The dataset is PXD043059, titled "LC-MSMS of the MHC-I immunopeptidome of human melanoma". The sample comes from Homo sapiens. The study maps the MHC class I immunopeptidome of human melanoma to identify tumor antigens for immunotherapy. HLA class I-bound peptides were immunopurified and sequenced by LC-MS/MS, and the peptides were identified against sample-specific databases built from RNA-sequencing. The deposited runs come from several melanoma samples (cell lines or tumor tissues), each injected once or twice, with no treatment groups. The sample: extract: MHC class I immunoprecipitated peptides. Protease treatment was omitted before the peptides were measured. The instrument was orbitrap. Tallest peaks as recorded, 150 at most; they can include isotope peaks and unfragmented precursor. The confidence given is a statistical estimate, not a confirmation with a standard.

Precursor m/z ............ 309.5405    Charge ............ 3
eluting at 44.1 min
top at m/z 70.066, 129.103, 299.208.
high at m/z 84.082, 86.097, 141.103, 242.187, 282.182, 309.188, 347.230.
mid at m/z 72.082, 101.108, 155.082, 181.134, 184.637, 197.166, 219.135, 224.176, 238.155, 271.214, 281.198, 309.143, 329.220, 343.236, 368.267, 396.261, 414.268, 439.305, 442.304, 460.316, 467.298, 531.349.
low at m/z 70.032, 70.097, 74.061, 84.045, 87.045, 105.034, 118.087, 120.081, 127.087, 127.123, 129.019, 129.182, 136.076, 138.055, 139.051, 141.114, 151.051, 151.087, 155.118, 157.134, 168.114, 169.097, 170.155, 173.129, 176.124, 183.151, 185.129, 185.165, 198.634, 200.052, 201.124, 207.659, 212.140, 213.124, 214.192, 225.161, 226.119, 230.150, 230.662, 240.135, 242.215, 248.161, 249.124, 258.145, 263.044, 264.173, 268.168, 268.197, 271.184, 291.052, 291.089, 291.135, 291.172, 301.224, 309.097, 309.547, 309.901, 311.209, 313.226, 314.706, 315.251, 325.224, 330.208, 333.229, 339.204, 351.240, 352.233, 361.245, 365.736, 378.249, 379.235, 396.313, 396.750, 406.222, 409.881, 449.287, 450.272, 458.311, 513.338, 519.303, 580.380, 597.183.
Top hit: KIGPALKTV (prob. 95%); else KLGPALKLS (prob. 5%)
More than one sequence is compatible with the scan.
Formula: C43H79N11O11
Calculated monoisotopic mass: 925.5961 Da
Precursor mass error: +3.9 ppm
Matched intensity: 68%
Taxon: Homo sapiens
Residues whose order the peaks leave open: K1-I2
Explained peaks for the leading candidate:
  118.09 y(1)
  219.14 y(2)
  347.23 y(3)
  460.32 y(4)
  230.66 y(4)++
  531.35 y(5)
  314.71 y(6)++
  242.19 b(2)
  299.21 b(3)
  396.26 b(4)
  198.63 b(4)++
  467.30 b(5)
  580.38 b(6)
  201.12 y(2)-H2O
  329.22 y(3)-H2O
  330.21 y(3)-NH3
  442.30 y(4)-H2O
  513.34 y(5)-H2O
  224.18 b(2)-H2O
  225.16 b(2)-NH3
  281.20 b(3)-H2O
  282.18 b(3)-NH3
  141.10 b(3)-H2O++
  378.25 b(4)-H2O
  379.24 b(4)-NH3
  449.29 b(5)-H2O
  450.27 b(5)-NH3
  396.75 b(8)-NH3++
  101.11 a(1)
  214.19 a(2)
  271.21 a(3)
  368.27 a(4)
  439.31 a(5)
  127.09 internal GP-CO
  155.08 internal GP
  157.13 internal AL-CO
  169.10 internal PA
  185.13 internal AL
  212.14 internal KT-H2O
  226.12 internal GPA
  230.15 internal KT
  268.17 internal IGP
  313.23 internal ALK
  325.22 internal LKT-H2O
  339.20 internal IGPA
  343.24 internal LKT
  70.07 immonium P
  72.08 immonium V
  74.06 immonium T
  84.08 immonium K-NH3
  86.10 immonium L/I